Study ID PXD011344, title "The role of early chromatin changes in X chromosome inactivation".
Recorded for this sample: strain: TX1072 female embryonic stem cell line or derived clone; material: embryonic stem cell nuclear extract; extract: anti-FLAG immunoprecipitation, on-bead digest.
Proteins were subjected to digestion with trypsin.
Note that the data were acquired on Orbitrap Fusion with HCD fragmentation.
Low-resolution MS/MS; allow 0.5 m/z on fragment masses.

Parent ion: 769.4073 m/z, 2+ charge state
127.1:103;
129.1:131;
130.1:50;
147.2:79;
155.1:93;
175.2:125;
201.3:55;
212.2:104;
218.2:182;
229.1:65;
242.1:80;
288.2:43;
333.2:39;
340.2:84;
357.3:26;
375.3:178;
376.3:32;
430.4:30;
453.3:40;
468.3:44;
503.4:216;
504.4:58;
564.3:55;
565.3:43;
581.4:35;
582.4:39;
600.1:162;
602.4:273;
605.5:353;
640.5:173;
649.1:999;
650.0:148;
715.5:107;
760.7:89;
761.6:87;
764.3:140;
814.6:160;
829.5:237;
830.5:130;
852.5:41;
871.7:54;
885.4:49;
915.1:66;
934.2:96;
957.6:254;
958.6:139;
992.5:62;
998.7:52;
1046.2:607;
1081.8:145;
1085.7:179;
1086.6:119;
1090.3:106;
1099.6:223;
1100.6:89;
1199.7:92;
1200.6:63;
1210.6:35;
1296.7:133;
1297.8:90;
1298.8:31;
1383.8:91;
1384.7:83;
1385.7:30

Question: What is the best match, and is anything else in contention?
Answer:
1. GPSPNQQNIVQSLR (prob. 0.99)

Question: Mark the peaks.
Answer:
  127.1 a2
  155.1 b2
  175.2 y1
  242.1 b3
  288.2 y2
  357.3 y3-H2O
  375.3 y3
  376.3 y3 13C
  453.3 b5
  503.4 y4
  504.4 y4 13C
  564.3 b6-NH3
  581.4 b6
  602.4 y5
  649.1 y11²⁺
  715.5 y6
  760.7 p-H2O²⁺
  829.5 y7
  830.5 y7 13C
  957.6 y8
  958.6 y8 13C
  1085.7 y9
  1086.6 y9 13C
  1199.7 y10
  1200.6 y10 13C
  1296.7 y11
  1297.8 y11 13C
  1383.8 y12
  1384.7 y12 13C

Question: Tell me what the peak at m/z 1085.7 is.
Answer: m/z 1085.7 is labelled y9, which refers to the last 9 residues (QQNIVQSLR), charge 1+.

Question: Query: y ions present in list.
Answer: y1, y2, y3, y4, y5, y6, y7, y8, y9, y10, y11 and y12.

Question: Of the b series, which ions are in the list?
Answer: b2, b3, b5 and b6.

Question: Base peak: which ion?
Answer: m/z: 649.1 | Ion: y11²⁺ | Description: the last 11 residues (PNQQNIVQSLR), charge 2+